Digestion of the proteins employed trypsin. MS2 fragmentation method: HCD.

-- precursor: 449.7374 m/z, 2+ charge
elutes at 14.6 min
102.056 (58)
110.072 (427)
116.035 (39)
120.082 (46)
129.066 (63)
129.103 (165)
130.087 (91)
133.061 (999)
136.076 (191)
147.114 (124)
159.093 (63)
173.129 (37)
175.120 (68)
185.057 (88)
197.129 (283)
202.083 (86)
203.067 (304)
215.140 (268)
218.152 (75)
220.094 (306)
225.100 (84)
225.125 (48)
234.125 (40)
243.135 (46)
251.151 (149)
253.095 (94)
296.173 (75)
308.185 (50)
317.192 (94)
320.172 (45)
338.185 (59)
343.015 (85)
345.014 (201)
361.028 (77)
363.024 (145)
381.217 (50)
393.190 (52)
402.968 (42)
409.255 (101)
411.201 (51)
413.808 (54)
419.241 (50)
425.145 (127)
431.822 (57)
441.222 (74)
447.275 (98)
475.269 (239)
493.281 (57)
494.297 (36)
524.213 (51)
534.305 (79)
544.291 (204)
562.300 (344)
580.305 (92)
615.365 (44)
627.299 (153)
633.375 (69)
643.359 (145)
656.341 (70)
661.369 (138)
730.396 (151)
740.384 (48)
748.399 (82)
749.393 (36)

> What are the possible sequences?
EILHSVSN, probability 99%

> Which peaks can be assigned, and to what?
| m/z | ion |
|---|---|
| 102.056 | a1 |
| 110.072 | immonium H |
| 116.035 | y1-NH3 |
| 133.061 | y1 |
| 202.083 | y2-H2O |
| 203.067 | y2-NH3 |
| 215.140 | a2 |
| 220.094 | y2 |
| 225.100 | internal HS |
| 225.125 | b2-H2O |
| 243.135 | b2 |
| 251.151 | internal LH |
| 320.172 | internal LHS-H2O |
| 338.185 | internal LHS |
| 411.201 | internal HSVS |
| 441.222 | prec-NH3(2+) |
| 475.269 | b4-H2O |
| 493.281 | b4 |
| 562.300 | b5-H2O |
| 580.305 | b5 |
| 656.341 | y6 |
| 661.369 | b6-H2O |
| 748.399 | b7-H2O |